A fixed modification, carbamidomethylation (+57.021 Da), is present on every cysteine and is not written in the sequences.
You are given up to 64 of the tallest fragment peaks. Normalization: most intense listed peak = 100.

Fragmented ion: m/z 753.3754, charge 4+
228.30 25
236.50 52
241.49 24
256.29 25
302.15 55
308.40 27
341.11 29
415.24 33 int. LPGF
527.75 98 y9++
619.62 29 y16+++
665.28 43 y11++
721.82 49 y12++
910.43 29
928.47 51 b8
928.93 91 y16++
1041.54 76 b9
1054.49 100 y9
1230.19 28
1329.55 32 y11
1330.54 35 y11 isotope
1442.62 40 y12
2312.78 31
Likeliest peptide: LKGIEEEEILPGFILCDPNNLCHSGR (60%) / none of these (40%)
Neutral mass: 3009.472 Da

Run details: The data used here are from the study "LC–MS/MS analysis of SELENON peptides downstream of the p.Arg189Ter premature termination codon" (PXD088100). The biological material was derived from Homo sapiens. Sample conditions: strain: HEK293; material: cultured cells; genotype: expressing wild-type SELENON (FLAG-tagged); treatment: sodium selenite; dose: 1 µM; extract: FLAG immunoprecipitation, gel-separated. The sample was digested using trypsin. Instrument and fragmentation method: Q Exactive, HCD.